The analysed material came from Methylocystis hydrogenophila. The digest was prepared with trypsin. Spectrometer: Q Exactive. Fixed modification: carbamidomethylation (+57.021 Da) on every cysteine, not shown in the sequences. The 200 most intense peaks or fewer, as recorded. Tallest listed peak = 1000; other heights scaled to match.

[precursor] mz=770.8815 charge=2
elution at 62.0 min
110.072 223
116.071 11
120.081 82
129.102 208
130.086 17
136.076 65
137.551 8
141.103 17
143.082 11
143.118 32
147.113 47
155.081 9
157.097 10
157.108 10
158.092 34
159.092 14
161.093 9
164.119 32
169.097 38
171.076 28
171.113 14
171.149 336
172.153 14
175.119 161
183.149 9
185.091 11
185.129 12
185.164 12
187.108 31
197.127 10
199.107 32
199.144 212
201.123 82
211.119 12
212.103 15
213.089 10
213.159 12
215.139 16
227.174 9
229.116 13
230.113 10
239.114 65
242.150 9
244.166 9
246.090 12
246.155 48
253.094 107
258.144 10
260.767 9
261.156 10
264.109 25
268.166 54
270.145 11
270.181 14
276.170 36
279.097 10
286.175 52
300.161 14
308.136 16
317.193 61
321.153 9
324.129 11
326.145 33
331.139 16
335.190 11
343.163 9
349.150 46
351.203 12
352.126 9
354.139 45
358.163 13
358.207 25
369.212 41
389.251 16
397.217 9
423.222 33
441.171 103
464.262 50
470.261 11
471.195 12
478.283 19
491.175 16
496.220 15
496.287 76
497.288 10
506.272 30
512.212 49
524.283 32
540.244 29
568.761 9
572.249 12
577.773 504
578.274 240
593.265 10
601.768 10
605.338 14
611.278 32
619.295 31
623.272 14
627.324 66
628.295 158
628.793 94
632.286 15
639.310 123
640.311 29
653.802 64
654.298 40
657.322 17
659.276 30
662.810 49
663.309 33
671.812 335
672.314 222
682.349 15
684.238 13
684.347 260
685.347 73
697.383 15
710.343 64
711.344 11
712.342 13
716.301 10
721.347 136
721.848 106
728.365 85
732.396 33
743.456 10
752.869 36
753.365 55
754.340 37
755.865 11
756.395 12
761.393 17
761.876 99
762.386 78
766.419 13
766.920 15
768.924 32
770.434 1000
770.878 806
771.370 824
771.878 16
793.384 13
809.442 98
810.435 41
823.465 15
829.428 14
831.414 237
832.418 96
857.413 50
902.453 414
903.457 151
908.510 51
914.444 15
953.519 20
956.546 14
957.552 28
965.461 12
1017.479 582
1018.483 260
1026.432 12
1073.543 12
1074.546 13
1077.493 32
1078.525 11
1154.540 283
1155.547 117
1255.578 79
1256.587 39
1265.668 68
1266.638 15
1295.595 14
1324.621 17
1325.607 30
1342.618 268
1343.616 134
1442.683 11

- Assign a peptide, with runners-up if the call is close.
  VVSTHDAFGYFAAR
Match confidence: 0.99
Competing matches: nothing close

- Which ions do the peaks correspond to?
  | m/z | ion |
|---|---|
| 110.072 | imm H |
| 120.081 | imm F |
| 136.076 | imm Y |
| 143.082 | int(AA) |
| 157.108 | y1-H2O |
| 158.092 | y1-NH3 |
| 169.097 | int(VS-H2O) |
| 171.149 | a2 |
| 172.153 | a2 iso1 |
| 175.119 | y1 |
| 187.108 | int(VS) |
| 199.144 | b2 |
| 211.119 | int(TH-CO) |
| 239.114 | int(TH) |
| 246.155 | y2 |
| 253.094 | int(HD) |
| 268.166 | b3-H2O |
| 286.175 | b3 |
| 308.136 | int(STH-H2O) |
| 317.193 | y3 |
| 324.129 | int(HDA) |
| 326.145 | int(STH) |
| 354.139 | int(THD) |
| 369.212 | b4-H2O |
| 441.171 | int(STHD) |
| 464.262 | y4 |
| 496.287 | a5 |
| 497.288 | a5 iso1 |
| 506.272 | b5-H2O |
| 524.283 | b5 |
| 568.761 | y10-H2O 2+ |
| 577.773 | y10 2+ |
| 578.274 | y10 2+ iso1 |
| 619.295 | y11-H2O 2+ |
| 627.324 | y5 |
| 628.295 | y11 2+ |
| 628.793 | y11 2+ iso1 |
| 639.310 | b6 |
| 640.311 | b6 iso1 |
| 662.810 | y12-H2O 2+ |
| 663.309 | y12-H2O 2+ iso1 |
| 671.812 | y12 2+ |
| 672.314 | y12 2+ iso1 |
| 682.349 | a7 |
| 684.347 | y6 |
| 685.347 | y6 iso1 |
| 710.343 | b7 |
| 711.344 | b7 iso1 |
| 712.342 | y13-H2O 2+ |
| 721.347 | y13 2+ |
| 721.848 | y13 2+ iso1 |
| 761.876 | precursor-H2O 2+ |
| 770.878 | precursor 2+ |
| 831.414 | y7 |
| 832.418 | y7 iso1 |
| 857.413 | b8 |
| 902.453 | y8 |
| 903.457 | y8 iso1 |
| 914.444 | b9 |
| 1017.479 | y9 |
| 1018.483 | y9 iso1 |
| 1077.493 | b10 |
| 1154.540 | y10 |
| 1155.547 | y10 iso1 |
| 1255.578 | y11 |
| 1256.587 | y11 iso1 |
| 1295.595 | b12 |
| 1342.618 | y12 |
| 1343.616 | y12 iso1 |